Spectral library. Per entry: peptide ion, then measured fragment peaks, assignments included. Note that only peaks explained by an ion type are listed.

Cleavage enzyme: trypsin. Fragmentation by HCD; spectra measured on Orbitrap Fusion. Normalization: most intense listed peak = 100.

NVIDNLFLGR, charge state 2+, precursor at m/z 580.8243
120.081(35) Imm-F,
143.118(7) LG-CO internal,
171.113(10) LG internal,
175.119(13) y1,
186.123(100) a2,
214.118(26) b2,
230.077(9) DN internal,
232.140(11) y2,
327.203(7) b3,
343.161(10) IDN internal,
492.292(16) y4,
719.418(19) y6,
834.446(39) y7,
947.528(72) y8
ID confidence: 99%